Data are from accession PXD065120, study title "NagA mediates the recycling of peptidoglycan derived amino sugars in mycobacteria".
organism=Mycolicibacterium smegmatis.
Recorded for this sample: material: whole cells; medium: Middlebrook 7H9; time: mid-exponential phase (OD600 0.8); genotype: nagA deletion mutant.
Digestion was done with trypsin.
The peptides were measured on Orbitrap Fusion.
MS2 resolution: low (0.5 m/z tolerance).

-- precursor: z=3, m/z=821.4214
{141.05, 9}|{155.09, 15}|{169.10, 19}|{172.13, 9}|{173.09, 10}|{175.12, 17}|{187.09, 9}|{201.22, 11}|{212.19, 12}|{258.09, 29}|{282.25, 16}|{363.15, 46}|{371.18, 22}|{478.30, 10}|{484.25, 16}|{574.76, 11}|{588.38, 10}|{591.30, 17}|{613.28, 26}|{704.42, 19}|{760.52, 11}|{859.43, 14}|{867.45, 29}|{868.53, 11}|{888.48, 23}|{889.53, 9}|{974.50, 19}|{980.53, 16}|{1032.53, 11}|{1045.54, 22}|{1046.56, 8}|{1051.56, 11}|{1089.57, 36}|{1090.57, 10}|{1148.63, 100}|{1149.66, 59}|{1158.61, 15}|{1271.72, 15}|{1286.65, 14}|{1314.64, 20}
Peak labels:
175.12	y1 +R
363.15	y3 +GM
478.30	y4 +D
591.30	y5 +L
704.42	y6 +L
867.45	y7 +Y
980.53	y8 +L
1051.56	y9 +A
1148.63	y10 +P
574.76	y10 2+
484.25	b4
760.52	b6 +EF
888.48	b7 +Q
1032.53	b9 +SG
1089.57	b10 +G
1314.64	b13 +PGA
201.22	a2
613.28	b5 or b12-H2O 2+
868.53	y7 isotope
889.53	b7 isotope
1090.57	b10 isotope
1149.66	y10 isotope
Rank 1: DIRVEFQSGGPGAPALYLLDGMR (0.99)
Modified residues: none | Matched intensity: 66% | Backbone bonds with an ion: 14 of 22 | Protein match: Esterase (MSMEI_6230, I7GFQ8) | Residues: 64-86 | Taxon: Mycolicibacterium smegmatis